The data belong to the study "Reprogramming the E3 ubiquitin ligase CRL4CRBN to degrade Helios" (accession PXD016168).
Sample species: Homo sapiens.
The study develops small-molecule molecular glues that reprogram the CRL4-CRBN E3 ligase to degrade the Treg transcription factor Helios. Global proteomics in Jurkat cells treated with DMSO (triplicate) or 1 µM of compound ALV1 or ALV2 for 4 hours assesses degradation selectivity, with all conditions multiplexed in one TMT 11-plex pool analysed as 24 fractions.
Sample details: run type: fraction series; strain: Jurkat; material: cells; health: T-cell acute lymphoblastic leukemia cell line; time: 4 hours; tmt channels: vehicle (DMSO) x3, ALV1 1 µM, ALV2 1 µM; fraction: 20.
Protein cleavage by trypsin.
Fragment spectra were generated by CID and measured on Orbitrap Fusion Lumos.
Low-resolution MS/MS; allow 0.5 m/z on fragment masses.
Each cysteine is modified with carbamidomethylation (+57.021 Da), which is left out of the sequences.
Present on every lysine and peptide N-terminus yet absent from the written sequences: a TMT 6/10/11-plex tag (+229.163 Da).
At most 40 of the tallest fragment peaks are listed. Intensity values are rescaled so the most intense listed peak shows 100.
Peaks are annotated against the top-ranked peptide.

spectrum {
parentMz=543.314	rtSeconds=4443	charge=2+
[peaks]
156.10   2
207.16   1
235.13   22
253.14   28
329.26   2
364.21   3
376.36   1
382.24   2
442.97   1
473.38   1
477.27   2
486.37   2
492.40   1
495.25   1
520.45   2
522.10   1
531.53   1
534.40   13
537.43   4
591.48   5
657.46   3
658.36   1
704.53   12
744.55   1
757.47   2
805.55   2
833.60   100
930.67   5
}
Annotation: 253.14 (y2), 382.24 (y3), 329.26 (b1), 492.40 (b2), 591.48 (b3), 704.53 (b4), 833.60 (b5), 930.67 (b6), 235.13 (y2-H2O), 364.21 (y3-H2O), 805.55 (a5), 534.40 (precursor-H2O++)
Best hit: VYVIEPH
Probability correct: 99%
Modifications: only the fixed ones
Theoretical neutral mass: 1084.6120 Da
Matched intensity: 88%
Backbone bonds with an ion: 6 of 6
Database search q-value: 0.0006
Protein match: Nuclear pore membrane glycoprotein 210 (NUP210, Q8TEM1)
Organism: Homo sapiens
Neutral mass: 1084.613 Da
Residues whose order the peaks leave open: none